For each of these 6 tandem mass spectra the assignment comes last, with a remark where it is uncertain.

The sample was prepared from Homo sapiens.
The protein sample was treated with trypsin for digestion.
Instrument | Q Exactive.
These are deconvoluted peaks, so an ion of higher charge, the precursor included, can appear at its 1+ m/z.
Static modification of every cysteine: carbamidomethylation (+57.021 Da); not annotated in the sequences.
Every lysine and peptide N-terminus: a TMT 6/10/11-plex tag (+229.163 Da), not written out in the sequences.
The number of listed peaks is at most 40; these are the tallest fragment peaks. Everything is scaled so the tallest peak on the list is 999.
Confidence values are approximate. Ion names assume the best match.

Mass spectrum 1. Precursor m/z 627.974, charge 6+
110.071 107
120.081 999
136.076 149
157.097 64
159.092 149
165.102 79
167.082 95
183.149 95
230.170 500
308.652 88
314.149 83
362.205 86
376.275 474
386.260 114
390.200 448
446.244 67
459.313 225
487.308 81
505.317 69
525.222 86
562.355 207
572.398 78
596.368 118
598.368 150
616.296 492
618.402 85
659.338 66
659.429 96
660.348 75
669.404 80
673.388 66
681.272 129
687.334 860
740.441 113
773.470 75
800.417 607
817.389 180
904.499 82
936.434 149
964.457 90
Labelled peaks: 110.071 -> H immonium | 120.081 -> F immonium | 230.170 -> intact tag | 362.205 -> a1 | 376.275 -> y1 | 390.200 -> b1 | 616.296 -> b3 | 659.338 -> a4 | 687.334 -> b4 | 800.417 -> b5
Possible identities:
- CPEALFQPCFLGMESCGIHETTFNSIMK | possible, 60%
- something else | possible, 40%

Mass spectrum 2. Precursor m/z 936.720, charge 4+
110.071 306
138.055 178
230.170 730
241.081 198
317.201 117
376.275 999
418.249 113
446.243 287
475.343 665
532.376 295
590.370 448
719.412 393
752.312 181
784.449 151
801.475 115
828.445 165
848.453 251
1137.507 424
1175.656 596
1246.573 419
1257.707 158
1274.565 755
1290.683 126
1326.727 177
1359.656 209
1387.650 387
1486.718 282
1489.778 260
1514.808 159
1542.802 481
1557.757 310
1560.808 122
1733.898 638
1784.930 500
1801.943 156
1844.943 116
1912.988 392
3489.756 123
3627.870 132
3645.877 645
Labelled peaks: 230.170 -> intact tag | 317.201 -> b1 | 376.275 -> y1 | 418.249 -> a2 | 446.243 -> b2 | 532.376 -> y2 | 784.449 -> y5-17 | 801.475 -> y5 | 828.445 -> b11-98^2 | 1175.656 -> y9 | 1257.707 -> b7 | 1290.683 -> y10 | 1326.727 -> b8-98 | 1489.778 -> y12 | 1542.802 -> b10-98 | 1557.757 -> b25-98^2 | 1733.898 -> y14 | 1784.930 -> b12-98 | 1844.943 -> y15-17 | 1912.988 -> b13-98
Possible identities:
- SEPVKEES[+79.9663]SELEQPFAQDTSSVGPDRK | possible, 55%
- SEPVKEESS[+79.9663]ELEQPFAQDTSSVGPDRK | possible, 45%
The fragments leave the site open.

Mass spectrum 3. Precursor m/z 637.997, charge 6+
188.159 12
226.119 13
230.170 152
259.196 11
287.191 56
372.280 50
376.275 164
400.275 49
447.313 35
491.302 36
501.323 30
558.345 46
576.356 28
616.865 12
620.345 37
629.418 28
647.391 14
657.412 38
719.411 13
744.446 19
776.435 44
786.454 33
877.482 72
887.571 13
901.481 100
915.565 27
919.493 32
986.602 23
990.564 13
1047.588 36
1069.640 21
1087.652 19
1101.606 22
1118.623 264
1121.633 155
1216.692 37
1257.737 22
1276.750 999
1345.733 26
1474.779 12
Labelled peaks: 230.170 -> intact tag | 376.275 -> y1 | 447.313 -> y2 | 558.345 -> y3-18 | 576.356 -> y3 | 647.391 -> y4 | 744.446 -> y5 | 887.571 -> a5 | 915.565 -> b5 | 986.602 -> b6 | 1069.640 -> b7-18 | 1087.652 -> b7 | 1216.692 -> b8 | 1345.733 -> b9 | 1474.779 -> b10
Possible identities:
- KAEGAATEEEGT[+79.9663]PKESEPQAAAEPAEAK | likely, 65%
- KAEGAATEEEGTPKES[+79.9663]EPQAAAEPAEAK | unlikely, 25%
The fragments leave the site open.

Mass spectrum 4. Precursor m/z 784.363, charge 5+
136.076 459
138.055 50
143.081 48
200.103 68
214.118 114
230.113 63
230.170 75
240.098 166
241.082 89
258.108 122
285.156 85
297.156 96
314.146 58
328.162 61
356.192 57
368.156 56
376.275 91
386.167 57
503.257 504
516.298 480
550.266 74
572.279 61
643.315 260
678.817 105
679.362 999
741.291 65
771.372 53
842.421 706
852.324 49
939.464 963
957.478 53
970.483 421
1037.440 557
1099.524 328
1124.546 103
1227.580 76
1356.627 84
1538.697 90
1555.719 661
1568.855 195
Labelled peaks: 136.076 -> Y immonium | 143.081 -> internal AA | 200.103 -> internal QA | 214.118 -> internal AAA | 230.113 -> internal TQ | 230.170 -> intact tag | 240.098 -> internal QE-18 | 258.108 -> internal QE | 285.156 -> internal AAAA | 297.156 -> internal QPA | 314.146 -> internal QQG | 328.162 -> internal QAQ | 368.156 -> internal QEQ-18 | 386.167 -> internal QEQ | 503.257 -> y5 | 516.298 -> b3 | 572.279 -> y6-98 | 643.315 -> y7-98 | 679.362 -> b4 | 741.291 -> y7 | 771.372 -> y8-98 | 842.421 -> b5 | 852.324 -> y8-17 | 939.464 -> y10-98 | 970.483 -> b6 | 1037.440 -> y10 | 1099.524 -> b7 | 1124.546 -> y12-98 | 1227.580 -> b8 | 1356.627 -> b9 | 1538.697 -> y31^2 | 1555.719 -> b11
Possible identities:
- ASQYYQEQEQAAAAAAAASTQAQQGQPAQAS[+79.9663]PSSGR | probable, 90%
Explained intensity: 92%; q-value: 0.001; Residues whose order the peaks leave open: A1-Q3, Q10-A11, A12-Q26, P27-Q29, A30-S31, P32-R36

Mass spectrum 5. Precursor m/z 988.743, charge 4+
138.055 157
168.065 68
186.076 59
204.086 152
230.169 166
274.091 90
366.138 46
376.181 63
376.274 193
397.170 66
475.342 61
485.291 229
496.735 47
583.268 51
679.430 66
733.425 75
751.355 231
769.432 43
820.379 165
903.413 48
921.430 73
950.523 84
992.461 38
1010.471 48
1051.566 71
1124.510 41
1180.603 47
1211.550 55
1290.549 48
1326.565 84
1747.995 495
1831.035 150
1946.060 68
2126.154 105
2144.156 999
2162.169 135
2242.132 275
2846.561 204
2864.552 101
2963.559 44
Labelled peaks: 230.169 -> intact tag | 376.274 -> y1 | 475.342 -> y2 | 485.291 -> b3-98 | 583.268 -> b3 | 679.430 -> y4 | 751.355 -> b5 | 769.432 -> y9^2 | 820.379 -> b6-18 | 921.430 -> b7-18 | 992.461 -> b8-18 | 1010.471 -> b8 | 1051.566 -> y7 | 1124.510 -> b9 | 1180.603 -> y8 | 1211.550 -> b10 | 1326.565 -> b11 | 1747.995 -> y11 | 1831.035 -> y12-98 | 1946.060 -> y13-98 | 2144.156 -> y15-98 | 2242.132 -> y15
Possible identities:
- ATT[+79.9663]PASTANSDVATIPTDT[+79.9663]PLKEENEGFVK | likely, 75%
- AT[+79.9663]TPASTANSDVATIPTDT[+79.9663]PLKEENEGFVK | unlikely, 20%
The fragments leave the site open.

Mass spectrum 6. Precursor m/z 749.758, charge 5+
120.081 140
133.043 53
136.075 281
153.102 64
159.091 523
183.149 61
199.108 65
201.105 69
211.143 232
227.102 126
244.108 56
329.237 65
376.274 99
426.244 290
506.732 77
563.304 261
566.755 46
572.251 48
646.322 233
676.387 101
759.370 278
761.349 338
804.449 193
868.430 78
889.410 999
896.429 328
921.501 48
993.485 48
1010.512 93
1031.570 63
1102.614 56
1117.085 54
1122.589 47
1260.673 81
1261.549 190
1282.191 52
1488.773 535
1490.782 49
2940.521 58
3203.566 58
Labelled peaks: 120.081 -> F immonium | 133.043 -> C(cam) immonium | 136.075 -> Y immonium | 159.091 -> W immonium | 183.149 -> internal LP-28 | 199.108 -> internal PE-28 | 211.143 -> internal LP | 227.102 -> internal PE | 244.108 -> internal WG | 329.237 -> b1 | 426.244 -> y4 | 563.304 -> y5 | 572.251 -> internal PMGTAN | 646.322 -> b4 | 676.387 -> y6 | 761.349 -> b5 | 804.449 -> y7 | 889.410 -> b6 | 1031.570 -> y9 | 1102.614 -> y10 | 1260.673 -> y12 | 1261.549 -> b9 | 1488.773 -> y14
Possible identities:
- VDSDDQWGEYSCVFLPEPMGTANIQLHGPPR | probable, 90%
Explained intensity: 76%; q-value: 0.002; Residues whose order the peaks leave open: D2-D4, W7-E9, Y10-E17, P18-M19, G20-T21, N23-I24, G28-R31